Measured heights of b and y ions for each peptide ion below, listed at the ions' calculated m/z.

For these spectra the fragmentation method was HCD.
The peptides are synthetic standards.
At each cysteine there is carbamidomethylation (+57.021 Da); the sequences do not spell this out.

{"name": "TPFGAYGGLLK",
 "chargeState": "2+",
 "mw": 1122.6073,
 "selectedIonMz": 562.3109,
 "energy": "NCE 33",
 "ms2": [[147.113, 22, "y1"], [199.108, 28, "b2"], [244.166, 2, "y5²⁺"], [260.197, 13, "y2"], [346.176, 8, "b3"], [373.281, 4, "y3"], [403.198, 5, "b4"], [430.302, 5, "y4"], [463.261, 3, "y9²⁺"], [474.235, 6, "b5"], [487.324, 21, "y5"], [511.787, 49, "y10²⁺"], [637.298, 3, "b6"], [650.387, 20, "y6"], [721.424, 16, "y7"], [751.341, 4, "b8"], [778.446, 100, "y8"], [864.425, 6, "b9"], [925.514, 81, "y9"], [1022.567, 7, "y10"]]}

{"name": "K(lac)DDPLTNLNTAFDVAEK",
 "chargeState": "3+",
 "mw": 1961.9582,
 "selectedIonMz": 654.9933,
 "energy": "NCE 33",
 "ms2": [[147.113, 44, "y1"], [276.155, 25, "y2"], [316.150, 45, "b2"], [347.193, 48, "y3"], [431.177, 83, "b3"], [446.261, 47, "y4"], [485.248, 7, "b8²⁺"], [528.230, 42, "b4"], [561.288, 36, "y5"], [641.314, 59, "b5"], [708.356, 100, "y6"], [742.362, 25, "b6"], [779.393, 73, "y7"], [856.405, 71, "b7"], [880.441, 53, "y8"], [969.489, 18, "b8"], [994.484, 69, "y9"], [1107.568, 6, "y10"]]}

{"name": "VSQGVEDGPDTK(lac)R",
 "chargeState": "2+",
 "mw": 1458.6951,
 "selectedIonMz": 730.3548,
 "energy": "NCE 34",
 "ms2": [[175.119, 33, "y1"], [187.108, 5, "b2"], [315.166, 3, "b3"], [372.188, 22, "b4"], [373.196, 2, "y6²⁺"], [375.235, 8, "y2"], [471.256, 4, "b5"], [476.283, 27, "y3"], [591.310, 3, "y4"], [600.299, 3, "b6"], [637.305, 1, "y11²⁺"], [680.821, 3, "y12²⁺"], [688.362, 25, "y5"], [745.384, 100, "y6"], [860.411, 45, "y7"], [989.453, 84, "y8"], [1088.522, 19, "y9"], [1145.543, 67, "y10"], [1273.602, 3, "y11"], [1360.634, 5, "y12"]]}

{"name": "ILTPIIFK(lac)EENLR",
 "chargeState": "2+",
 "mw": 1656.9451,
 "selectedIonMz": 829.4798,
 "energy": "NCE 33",
 "ms2": [[175.119, 80, "y1"], [227.175, 47, "b2"], [288.203, 4, "y2"], [328.223, 9, "b3"], [402.246, 10, "y3"], [425.276, 7, "b4"], [504.261, 4, "y7²⁺"], [531.289, 10, "y4"], [560.803, 3, "y8²⁺"], [660.331, 18, "y5"], [665.872, 19, "y10²⁺"], [716.396, 2, "y11²⁺"], [860.447, 36, "y6"], [1007.516, 100, "y7"], [1120.600, 89, "y8"], [1233.684, 21, "y9"], [1330.737, 91, "y10"], [1431.784, 20, "y11"]]}

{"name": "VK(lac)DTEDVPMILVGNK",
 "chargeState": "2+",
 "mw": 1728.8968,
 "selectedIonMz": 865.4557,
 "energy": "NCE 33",
 "ms2": [[147.113, 9, "y1"], [261.156, 7, "y2"], [300.192, 61, "b2"], [318.177, 43, "y3"], [415.219, 32, "b3"], [417.246, 36, "y4"], [478.732, 2, "b8²⁺"], [516.266, 6, "b4"], [530.330, 41, "y5"], [544.252, 2, "b9²⁺"], [643.414, 15, "y6"], [645.309, 2, "b5"], [760.336, 13, "b6"], [774.454, 3, "y7"], [859.404, 7, "b7"], [871.507, 100, "y8"], [956.457, 1, "b8"], [970.575, 18, "y9"], [1085.602, 22, "y10"], [1200.582, 1, "b10"], [1214.645, 12, "y11"], [1313.666, 1, "b11"], [1315.693, 18, "y12"], [1412.734, 7, "b12"], [1430.720, 40, "y13"]]}

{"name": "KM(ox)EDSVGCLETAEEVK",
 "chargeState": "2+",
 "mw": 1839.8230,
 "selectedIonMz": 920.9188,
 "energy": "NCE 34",
 "ms2": [[147.113, 100, "y1"], [246.181, 69, "y2"], [276.138, 18, "b2"], [375.224, 24, "y3"], [504.266, 29, "y4"], [520.207, 22, "b4"], [575.304, 44, "y5"], [676.351, 53, "y6"], [706.308, 30, "b6"], [805.394, 38, "y7"], [918.478, 42, "y8"], [1135.530, 31, "y10"], [1321.630, 31, "y12"]]}

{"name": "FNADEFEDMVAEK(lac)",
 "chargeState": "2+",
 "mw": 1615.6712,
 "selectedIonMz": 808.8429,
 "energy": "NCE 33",
 "ms2": [[262.119, 100, "b2"], [333.156, 8, "b3"], [419.214, 10, "y3"], [448.183, 8, "b4"], [764.349, 31, "y6"], [893.392, 28, "y7"], [1040.460, 37, "y8"], [1169.503, 28, "y9"], [1284.530, 39, "y10"], [1355.567, 36, "y11"]]}

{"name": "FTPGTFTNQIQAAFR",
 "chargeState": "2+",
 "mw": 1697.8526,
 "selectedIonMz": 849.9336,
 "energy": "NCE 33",
 "ms2": [[175.119, 35, "y1"], [249.123, 30, "b2"], [322.187, 28, "y2"], [393.224, 35, "y3"], [403.198, 20, "b4"], [464.262, 54, "y4"], [504.245, 14, "b5"], [524.780, 1, "y9²⁺"], [592.320, 96, "y5"], [705.404, 76, "y6"], [725.875, 50, "y13²⁺"], [776.399, 2, "y14²⁺"], [833.463, 100, "y7"], [947.506, 50, "y8"], [1048.553, 70, "y9"], [1195.622, 40, "y10"], [1296.670, 17, "y11"], [1353.691, 30, "y12"], [1450.744, 39, "y13"]]}

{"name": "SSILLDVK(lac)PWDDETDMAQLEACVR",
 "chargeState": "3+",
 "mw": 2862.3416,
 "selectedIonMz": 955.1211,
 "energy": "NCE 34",
 "ms2": [[175.119, 100, "y1"], [288.155, 50, "b3"], [401.239, 50, "b4"], [514.324, 17, "b5"], [629.350, 21, "b6"]]}